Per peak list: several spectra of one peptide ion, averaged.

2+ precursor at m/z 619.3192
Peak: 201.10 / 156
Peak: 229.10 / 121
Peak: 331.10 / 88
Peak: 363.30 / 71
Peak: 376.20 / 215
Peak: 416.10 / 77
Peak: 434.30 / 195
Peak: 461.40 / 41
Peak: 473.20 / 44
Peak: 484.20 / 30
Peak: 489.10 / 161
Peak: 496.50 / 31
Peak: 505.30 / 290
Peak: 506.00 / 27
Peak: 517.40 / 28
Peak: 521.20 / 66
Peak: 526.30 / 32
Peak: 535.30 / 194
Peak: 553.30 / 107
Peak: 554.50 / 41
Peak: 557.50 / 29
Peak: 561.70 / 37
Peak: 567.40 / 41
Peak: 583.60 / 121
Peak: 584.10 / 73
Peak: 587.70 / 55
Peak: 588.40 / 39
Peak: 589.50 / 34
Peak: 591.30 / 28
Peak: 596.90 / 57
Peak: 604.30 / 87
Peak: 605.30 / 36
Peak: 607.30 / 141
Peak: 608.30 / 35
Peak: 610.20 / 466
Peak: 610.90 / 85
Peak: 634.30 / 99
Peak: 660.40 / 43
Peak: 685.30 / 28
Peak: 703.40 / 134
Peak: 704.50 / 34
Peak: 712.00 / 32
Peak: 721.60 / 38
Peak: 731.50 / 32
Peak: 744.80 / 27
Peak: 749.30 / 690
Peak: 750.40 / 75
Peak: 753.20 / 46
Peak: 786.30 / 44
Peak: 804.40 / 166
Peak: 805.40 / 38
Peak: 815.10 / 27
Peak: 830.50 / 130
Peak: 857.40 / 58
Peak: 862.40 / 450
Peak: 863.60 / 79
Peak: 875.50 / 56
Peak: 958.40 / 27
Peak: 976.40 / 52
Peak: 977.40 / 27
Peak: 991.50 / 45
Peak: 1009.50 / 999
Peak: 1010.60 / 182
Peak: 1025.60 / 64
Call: DIFIDVTATDK
Probability: 99%
Mods: none
Chemical formula: C55H88N12O20
Monoisotopic mass: 1236.6238 Da
Matched intensity: 73%
Backbone bonds with an ion: 8 of 10
From protein: Phenylalanine--tRNA ligase beta subunit (frs1, O42849)
Residues: 237-247
Species: Schizosaccharomyces pombe
Order not shown by the fragments: D1-I2, D10-K11
Explained peaks:
ion	m/z
a2	201.10
b2	229.10
y3	363.30
b3	376.20
y4-H2O	416.10
y4	434.30
y9^2+	505.30
y5	535.30
b5	604.30
b5 isotope	605.30
precursor-H2O^2+	610.20
y6	634.30
b6-H2O	685.30
b6	703.40
b6 isotope	704.50
y7	749.30
y7 isotope	750.40
b7-H2O	786.30
b7	804.40
b7 isotope	805.40
b8-H2O	857.40
y8	862.40
y8 isotope	863.60
b8	875.50
b9-H2O	958.40
b9	976.40
b9 isotope	977.40
y9-H2O	991.50
y9	1009.50
y9 isotope	1010.60

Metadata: Sample: Schizosaccharomyces pombe. Ions fragmented via CID. Expect fragment mass errors of up to 0.5 m/z.